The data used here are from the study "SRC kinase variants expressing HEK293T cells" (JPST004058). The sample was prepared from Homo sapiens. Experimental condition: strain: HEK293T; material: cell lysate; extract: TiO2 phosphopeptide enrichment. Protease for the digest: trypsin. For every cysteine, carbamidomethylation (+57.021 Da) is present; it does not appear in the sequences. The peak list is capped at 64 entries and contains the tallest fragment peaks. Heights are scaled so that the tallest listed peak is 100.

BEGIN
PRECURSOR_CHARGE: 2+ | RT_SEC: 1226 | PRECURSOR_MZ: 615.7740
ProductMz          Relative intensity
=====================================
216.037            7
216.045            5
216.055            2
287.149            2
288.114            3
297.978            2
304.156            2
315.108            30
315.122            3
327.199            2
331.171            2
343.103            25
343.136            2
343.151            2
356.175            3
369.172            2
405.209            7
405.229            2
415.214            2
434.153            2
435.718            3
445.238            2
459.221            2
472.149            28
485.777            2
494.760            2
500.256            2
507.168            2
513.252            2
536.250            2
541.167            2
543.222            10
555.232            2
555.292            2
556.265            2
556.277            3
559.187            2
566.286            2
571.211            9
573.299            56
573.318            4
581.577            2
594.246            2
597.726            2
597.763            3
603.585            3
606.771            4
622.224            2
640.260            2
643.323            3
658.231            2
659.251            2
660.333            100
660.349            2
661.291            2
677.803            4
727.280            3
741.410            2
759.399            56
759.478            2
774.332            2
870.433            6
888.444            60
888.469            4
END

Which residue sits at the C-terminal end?
Arginine, symbol R.

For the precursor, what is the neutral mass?
In daltons, 1229.533, from (m/z − 1.00728) × 2.

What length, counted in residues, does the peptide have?
Length: 10 residues.

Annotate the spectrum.
y2 at 304.156; y3 at 405.209; y5 at 573.299; y5++ at 287.149; y6 at 660.333; y7 at 759.399; y8 at 888.444; b2 at 343.103; b3 at 472.149; b4 at 571.211; y4-NH3 at 459.221; y5-H2O at 555.292; y5-NH3 at 556.277; y8-H2O at 870.433; y8-H2O++ at 435.718; a1 at 216.045; a2 at 315.108; a4 at 543.222; parent-H2O++ at 606.771

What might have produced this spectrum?
- Y[Phospho]VEVSPATER (0.99)

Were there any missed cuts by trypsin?
Missed cleavages: none.

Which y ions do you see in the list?
y2, y3, y5, y6, y7 and y8.